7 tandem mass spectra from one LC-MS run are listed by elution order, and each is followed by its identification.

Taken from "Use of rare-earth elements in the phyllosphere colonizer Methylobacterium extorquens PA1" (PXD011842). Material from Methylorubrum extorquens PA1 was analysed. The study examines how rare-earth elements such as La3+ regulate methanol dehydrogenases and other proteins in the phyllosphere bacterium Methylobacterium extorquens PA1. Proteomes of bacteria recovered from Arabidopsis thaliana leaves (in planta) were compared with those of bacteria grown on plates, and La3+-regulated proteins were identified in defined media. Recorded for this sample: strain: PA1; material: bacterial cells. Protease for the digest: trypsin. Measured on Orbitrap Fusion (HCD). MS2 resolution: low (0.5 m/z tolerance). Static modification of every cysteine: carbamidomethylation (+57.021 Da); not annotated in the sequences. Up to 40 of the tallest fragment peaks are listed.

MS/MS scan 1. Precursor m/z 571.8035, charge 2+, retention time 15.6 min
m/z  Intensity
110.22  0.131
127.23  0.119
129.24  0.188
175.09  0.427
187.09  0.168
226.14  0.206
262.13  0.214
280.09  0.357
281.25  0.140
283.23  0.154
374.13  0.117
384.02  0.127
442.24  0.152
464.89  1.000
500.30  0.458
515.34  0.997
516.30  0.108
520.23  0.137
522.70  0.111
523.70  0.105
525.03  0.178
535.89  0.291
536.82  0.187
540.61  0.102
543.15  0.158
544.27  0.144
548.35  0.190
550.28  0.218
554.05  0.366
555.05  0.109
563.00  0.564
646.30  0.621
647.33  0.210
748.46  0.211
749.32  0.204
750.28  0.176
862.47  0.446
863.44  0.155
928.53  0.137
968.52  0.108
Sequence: ITGPKPMQDR
Posterior probability: 90%
Modifications: none; Calculated monoisotopic mass: 1141.5914 Da; Error: +0.9 ppm; Bonds covered: 4 of 9; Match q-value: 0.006
Fragment matches: y1 +R = 175.09 | y5 = 646.30 | y8 +GPK = 928.53 | y8++ = 464.89 | y9++ +T = 515.34 | b9 = 968.52 | a2 = 187.09 | prec-H2O++ = 563.00 | y5 isotope = 647.33

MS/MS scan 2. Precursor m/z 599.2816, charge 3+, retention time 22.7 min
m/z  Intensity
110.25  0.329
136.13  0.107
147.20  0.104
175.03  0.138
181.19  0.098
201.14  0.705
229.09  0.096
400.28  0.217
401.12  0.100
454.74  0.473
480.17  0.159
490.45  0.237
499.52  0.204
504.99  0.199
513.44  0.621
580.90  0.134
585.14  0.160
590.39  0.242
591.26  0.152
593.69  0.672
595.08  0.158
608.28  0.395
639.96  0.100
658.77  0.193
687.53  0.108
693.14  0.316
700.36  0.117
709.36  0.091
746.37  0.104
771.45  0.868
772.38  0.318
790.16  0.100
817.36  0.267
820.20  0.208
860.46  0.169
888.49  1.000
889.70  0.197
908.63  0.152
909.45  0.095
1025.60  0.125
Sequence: RGQMESGAAHYQTFGR
Posterior probability: 99%
Modifications: none; Calculated monoisotopic mass: 1794.8220 Da; Error: +0.5 ppm; Bonds covered: 9 of 15; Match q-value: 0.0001
Fragment matches: y1 +R = 175.03 | y4 +TFG = 480.17 | y5 +Q = 608.28 | y6 +Y = 771.45 | y7 +H = 908.63 | y7++ = 454.74 | y8++ +A = 490.45 | y15++ = 820.20 | b7 = 746.37 | b8 +A = 817.36 | b9 +A = 888.49 | b10 +H = 1025.60 | b10++ = 513.44 | b11++ +Y = 595.08 | b12++ +Q = 658.77 | b13++ +T = 709.36 | y5-H2O = 590.39 | b8-H2O++ = 400.28 | b13-H2O++ = 700.36 | prec-H2O+++ = 593.69 | immonium H = 110.25 | immonium Y = 136.13 | y6 isotope = 772.38 | y7 isotope = 909.45

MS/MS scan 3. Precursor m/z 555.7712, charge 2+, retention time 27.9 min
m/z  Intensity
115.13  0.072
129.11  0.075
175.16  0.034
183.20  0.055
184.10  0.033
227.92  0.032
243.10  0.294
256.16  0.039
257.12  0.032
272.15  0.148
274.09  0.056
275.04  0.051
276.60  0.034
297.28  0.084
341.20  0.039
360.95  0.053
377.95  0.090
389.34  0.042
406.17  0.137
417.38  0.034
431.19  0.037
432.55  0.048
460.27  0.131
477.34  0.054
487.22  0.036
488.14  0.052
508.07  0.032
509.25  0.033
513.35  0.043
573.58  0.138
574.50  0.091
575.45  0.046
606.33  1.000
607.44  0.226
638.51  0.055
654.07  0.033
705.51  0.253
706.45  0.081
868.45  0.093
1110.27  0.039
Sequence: GGQYVPYNGR
Posterior probability: 99%
Modifications: none; Calculated monoisotopic mass: 1109.5254 Da; Error: +2.2 ppm; Bonds covered: 6 of 9; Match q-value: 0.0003
Fragment matches: y1 +R = 175.16 | y4 +YNG = 509.25 | y5 +P = 606.33 | y6 +V = 705.51 | y7 +Y = 868.45 | b2 +GG = 115.13 | b3 +Q = 243.10 | b4 +Y = 406.17 | b5-H2O = 487.22 | b5-NH3 = 488.14 | a5 = 477.34 | y5 isotope = 607.44 | y6 isotope = 706.45

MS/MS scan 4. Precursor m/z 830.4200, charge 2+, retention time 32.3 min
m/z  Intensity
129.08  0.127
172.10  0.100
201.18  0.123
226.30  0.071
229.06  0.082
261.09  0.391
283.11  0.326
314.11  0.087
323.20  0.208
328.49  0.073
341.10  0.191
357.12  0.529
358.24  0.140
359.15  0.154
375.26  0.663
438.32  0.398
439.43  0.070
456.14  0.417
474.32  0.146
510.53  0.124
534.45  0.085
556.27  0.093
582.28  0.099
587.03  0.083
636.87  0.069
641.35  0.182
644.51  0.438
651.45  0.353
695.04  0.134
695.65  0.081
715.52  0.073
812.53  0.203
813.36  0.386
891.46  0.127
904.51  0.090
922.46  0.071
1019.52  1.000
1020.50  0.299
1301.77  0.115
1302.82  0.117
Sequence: AEASPGQPPASGATPPKP
Posterior probability: 90%
Modifications: none; Calculated monoisotopic mass: 1658.8264 Da; Error: -0.6 ppm; Bonds covered: 7 of 17; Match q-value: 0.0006
Fragment matches: y4 = 438.32 | y10 = 922.46 | y11 +P = 1019.52 | y11++ = 510.53 | y14 +PGQ = 1301.77 | y14++ = 651.45 | y15++ +S = 695.04 | b2 +AE = 201.18 | b4 +AS = 359.15 | b5 +P = 456.14 | b7 +GQ = 641.35 | y2-H2O = 226.30 | y3-H2O = 323.20 | y10-H2O = 904.51 | y3 or b4-H2O = 341.10 | y4 isotope = 439.43 | y11 isotope = 1020.50

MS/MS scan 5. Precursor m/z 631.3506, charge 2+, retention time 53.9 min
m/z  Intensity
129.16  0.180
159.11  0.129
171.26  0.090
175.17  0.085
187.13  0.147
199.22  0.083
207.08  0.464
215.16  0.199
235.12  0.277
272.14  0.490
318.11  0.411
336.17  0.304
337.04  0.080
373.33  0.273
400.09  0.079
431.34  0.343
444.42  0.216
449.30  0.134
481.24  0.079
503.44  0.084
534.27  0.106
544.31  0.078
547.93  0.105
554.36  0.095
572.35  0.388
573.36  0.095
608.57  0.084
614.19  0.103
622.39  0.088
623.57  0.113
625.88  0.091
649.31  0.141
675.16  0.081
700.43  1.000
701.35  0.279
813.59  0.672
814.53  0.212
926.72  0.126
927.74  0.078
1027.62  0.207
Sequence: SFTLIQQATPR
Posterior probability: 99%
Modifications: none; Calculated monoisotopic mass: 1260.6826 Da; Error: +3.2 ppm; Bonds covered: 9 of 10; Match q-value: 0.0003
Fragment matches: y1 +R = 175.17 | y2 +P = 272.14 | y3 +T = 373.33 | y4 +A = 444.42 | y5 +Q = 572.35 | y6 +Q = 700.43 | y7 +I = 813.59 | y8 +L = 926.72 | y9 +T = 1027.62 | b2 +SF = 235.12 | b3 +T = 336.17 | b4 +L = 449.30 | y5-H2O = 554.36 | b3-H2O = 318.11 | b4-H2O = 431.34 | b5-H2O = 544.31 | a2 = 207.08 | prec-H2O++ = 622.39 | y5 isotope = 573.36 | y6 isotope = 701.35 | y7 isotope = 814.53 | y8 isotope = 927.74

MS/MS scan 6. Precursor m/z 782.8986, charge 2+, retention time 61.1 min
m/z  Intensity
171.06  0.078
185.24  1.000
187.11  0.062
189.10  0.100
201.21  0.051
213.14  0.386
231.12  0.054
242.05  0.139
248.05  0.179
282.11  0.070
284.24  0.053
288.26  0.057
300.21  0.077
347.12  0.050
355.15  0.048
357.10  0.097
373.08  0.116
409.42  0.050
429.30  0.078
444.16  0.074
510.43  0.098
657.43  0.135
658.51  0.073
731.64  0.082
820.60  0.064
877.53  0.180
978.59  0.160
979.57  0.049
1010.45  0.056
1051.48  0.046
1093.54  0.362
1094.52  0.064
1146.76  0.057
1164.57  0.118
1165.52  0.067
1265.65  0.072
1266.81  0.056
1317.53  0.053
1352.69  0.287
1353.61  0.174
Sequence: LVSTADTGYFYVTK
Posterior probability: 99%
Modifications: none; Calculated monoisotopic mass: 1563.7821 Da; Error: +0.4 ppm; Bonds covered: 10 of 13; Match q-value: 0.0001
Fragment matches: y2 +TK = 248.05 | y4 +YV = 510.43 | y5 +F = 657.43 | y6 +Y = 820.60 | y7 +G = 877.53 | y8 +T = 978.59 | y9 +D = 1093.54 | y10 +A = 1164.57 | y11 +T = 1265.65 | y12 +S = 1352.69 | b2 +LV = 213.14 | b3 +S = 300.21 | b12 = 1317.53 | y2-NH3 = 231.12 | b3-H2O = 282.11 | a2 = 185.24 | y5 isotope = 658.51 | y8 isotope = 979.57 | y9 isotope = 1094.52 | y10 isotope = 1165.52 | y11 isotope = 1266.81 | y12 isotope = 1353.61

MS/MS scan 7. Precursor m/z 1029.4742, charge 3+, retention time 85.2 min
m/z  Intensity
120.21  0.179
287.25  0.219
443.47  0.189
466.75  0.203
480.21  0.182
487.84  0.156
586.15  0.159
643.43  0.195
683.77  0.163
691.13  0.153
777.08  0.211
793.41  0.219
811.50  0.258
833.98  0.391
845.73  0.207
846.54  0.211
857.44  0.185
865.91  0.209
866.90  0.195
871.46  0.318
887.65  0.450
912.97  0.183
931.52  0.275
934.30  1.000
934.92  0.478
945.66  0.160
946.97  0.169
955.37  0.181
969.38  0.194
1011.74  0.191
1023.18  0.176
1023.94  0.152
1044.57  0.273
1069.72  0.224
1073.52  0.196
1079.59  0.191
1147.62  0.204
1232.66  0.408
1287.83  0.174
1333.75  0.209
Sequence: SPGHGDELRDWTDQFITSLDGPETAGER
Posterior probability: 90%
Modifications: none; Calculated monoisotopic mass: 3085.4013 Da; Error: -0.2 ppm; Bonds covered: 6 of 27; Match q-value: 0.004
Fragment matches: y9 = 931.52 | y10 +L = 1044.57 | y12 +TS = 1232.66 | y20++ = 1147.62 | b8 = 793.41 | b15++ = 871.46 | b21+++ = 777.08 | y2-NH3 = 287.25 | b12-H2O = 1333.75 | y19++ or b19-H2O++ = 1069.72 | immonium F = 120.21